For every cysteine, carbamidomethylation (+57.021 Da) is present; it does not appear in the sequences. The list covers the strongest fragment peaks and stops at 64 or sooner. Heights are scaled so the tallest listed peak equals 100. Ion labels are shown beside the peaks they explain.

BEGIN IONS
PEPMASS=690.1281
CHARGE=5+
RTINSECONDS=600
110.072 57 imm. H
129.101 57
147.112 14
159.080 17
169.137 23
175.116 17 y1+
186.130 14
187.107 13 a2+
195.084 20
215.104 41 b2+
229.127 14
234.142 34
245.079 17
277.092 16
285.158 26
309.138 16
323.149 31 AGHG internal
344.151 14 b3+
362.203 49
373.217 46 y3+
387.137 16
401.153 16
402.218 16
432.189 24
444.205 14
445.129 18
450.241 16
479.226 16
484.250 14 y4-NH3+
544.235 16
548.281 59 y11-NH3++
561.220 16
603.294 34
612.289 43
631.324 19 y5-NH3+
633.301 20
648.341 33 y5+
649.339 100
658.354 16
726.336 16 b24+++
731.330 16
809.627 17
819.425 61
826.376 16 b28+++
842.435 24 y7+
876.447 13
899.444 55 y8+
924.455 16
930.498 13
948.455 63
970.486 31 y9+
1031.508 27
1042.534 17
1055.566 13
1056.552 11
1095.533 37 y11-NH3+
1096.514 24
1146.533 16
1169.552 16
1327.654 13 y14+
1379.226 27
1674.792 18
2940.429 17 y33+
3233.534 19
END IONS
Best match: VDEYGNPVAGHGVGTGMGAHGGVGTGAAAGGHFQPTR
Probability correct: 90%
PTMs: none; Formula: C146H220N48O48S; Calculated mass: 3445.5970 Da; Explained intensity: 34%; Bonds covered: 11 of 36; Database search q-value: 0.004; Observed mass: 3445.604 Da; Order taken from the database: V1-D2, G5-V23, T25-A28, G31-H32, F33-Q34, P35-T36
Looks chimeric with: GVQM[Oxidation]EGLTWGASK (2+, m/z 690.33): y1+ 147.11, b3+ 285.16, y4+ 362.20, b4+ 432.19, b11+ 1146.53

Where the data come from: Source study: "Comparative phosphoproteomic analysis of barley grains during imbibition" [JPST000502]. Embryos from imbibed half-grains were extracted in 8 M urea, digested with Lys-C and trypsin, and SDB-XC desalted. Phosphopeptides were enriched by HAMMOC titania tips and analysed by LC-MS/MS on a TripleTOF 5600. Conditions of this sample: organism: Hordeum vulgare; strain: Golden Promise; material: embryo; extract: phosphopeptide enrichment (HAMMOC, titania). Proteins were cut into peptides with trypsin. The spectra were recorded on TripleTOF 5600.